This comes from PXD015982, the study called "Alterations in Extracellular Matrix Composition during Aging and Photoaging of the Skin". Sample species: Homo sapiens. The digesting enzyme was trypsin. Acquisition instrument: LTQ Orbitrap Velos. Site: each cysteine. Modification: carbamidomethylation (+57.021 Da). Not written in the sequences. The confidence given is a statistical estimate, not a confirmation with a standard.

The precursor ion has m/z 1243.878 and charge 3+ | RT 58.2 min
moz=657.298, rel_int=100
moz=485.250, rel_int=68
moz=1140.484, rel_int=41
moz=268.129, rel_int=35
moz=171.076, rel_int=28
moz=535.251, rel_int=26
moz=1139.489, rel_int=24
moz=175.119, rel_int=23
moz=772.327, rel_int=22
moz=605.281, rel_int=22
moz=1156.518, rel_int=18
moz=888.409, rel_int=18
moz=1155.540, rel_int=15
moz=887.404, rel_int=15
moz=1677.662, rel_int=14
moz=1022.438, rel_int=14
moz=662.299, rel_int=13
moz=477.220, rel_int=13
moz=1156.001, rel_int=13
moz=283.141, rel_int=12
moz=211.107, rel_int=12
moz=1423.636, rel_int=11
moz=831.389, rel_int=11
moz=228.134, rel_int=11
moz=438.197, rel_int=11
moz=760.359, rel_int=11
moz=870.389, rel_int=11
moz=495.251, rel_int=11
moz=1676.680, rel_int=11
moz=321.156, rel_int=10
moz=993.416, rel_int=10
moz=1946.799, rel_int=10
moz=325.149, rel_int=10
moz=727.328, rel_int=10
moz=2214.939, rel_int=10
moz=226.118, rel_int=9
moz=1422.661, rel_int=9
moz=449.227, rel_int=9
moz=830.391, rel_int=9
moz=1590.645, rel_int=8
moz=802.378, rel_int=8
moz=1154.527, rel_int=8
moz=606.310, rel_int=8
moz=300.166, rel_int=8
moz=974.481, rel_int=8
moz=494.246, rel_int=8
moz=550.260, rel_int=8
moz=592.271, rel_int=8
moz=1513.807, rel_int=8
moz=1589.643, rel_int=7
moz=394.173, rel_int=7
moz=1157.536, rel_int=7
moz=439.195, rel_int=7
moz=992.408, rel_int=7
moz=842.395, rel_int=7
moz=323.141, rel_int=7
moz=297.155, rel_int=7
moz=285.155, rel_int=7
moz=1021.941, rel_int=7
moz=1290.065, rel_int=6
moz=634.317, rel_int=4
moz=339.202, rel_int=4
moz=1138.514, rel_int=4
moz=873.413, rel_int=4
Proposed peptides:
  GPQGHQGPAGPP[Oxidation]GPP[Oxidation]GPP[Oxidation]GP[Oxidation]PGVSGGGYDFGYDGDFYR (confidence 10%)
  GPQGHQGPAGPP[Oxidation]GPP[Oxidation]GP[Oxidation]P[Oxidation]GPPGVSGGGYDFGYDGDFYR (confidence 10%)
  GPQGHQGPAGPP[Oxidation]GPPGPP[Oxidation]GP[Oxidation]P[Oxidation]GVSGGGYDFGYDGDFYR (confidence 10%)
  GPQGHQGPAGPP[Oxidation]GPPGP[Oxidation]P[Oxidation]GPP[Oxidation]GVSGGGYDFGYDGDFYR (confidence 10%)
Too few site-determining ions to place the modification firmly.
Peaks accounted for for the leading candidate:
| m/z | ion |
|---|---|
| 171.08 | int P[Oxidation]G |
| 175.12 | y1 |
| 211.11 | int PP[Oxidation] |
| 226.12 | int PQ |
| 268.13 | int GPP[Oxidation] |
| 283.14 | b3 |
| 321.16 | y2-NH3 |
| 325.15 | int GPP[Oxidation]G |
| 438.20 | int P[Oxidation]GPP[Oxidation]G |
| 449.23 | a5 |
| 477.22 | b5 |
| 485.25 | y3 |
| 535.25 | int PP[Oxidation]GPP[Oxidation]G |
| 605.28 | b6 |
| 657.30 | y5 |
| 662.30 | b7 |
| 772.33 | y6 |
| 830.39 | b9 |
| 870.39 | b10-NH3 |
| 887.40 | b10 |
| 992.41 | y8 |
| 1139.49 | y9 |
| 1154.53 | b13 |